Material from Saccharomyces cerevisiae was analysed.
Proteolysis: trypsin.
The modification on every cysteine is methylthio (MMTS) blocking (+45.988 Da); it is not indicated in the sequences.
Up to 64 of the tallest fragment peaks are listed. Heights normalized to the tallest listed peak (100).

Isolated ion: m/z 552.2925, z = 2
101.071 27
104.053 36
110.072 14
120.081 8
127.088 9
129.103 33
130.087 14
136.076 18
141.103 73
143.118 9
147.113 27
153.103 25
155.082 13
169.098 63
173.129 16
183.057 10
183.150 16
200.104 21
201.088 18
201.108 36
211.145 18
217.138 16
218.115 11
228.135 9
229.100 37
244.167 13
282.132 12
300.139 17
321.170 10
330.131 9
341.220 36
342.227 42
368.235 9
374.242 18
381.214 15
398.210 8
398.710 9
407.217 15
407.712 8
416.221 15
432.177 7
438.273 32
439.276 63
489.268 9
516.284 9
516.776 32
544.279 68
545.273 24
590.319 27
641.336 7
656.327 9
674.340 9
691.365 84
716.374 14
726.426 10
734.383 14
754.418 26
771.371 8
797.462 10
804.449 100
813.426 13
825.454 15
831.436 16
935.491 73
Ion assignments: y1 +K 147.113; y3 +NL 374.242; y4 +D 489.268; y5 +T 590.319; y6 +T 691.365; y7 +L 804.449; y8 +M 935.491; y9²⁺ +P 516.776; b2 +AP 169.098; b3 +M 300.139; y1-H2O 129.103; y1-NH3 130.087; y6-NH3 674.340; b3-H2O 282.132; a2 141.103; int(TTDN) 432.177; int(PMLTT) 544.279; immonium M 104.053
Assignment: APMLTTDNLK
Estimated probability: 99%
Also possible: nothing close
Theoretical neutral mass: 1102.5692 Da; Precursor error: +1.1 ppm; Share of listed intensity explained: 47%; Cleavages seen: 8 of 9; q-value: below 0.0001; Precursor neutral mass: 1102.570 Da; Order not shown by the fragments: N8-L9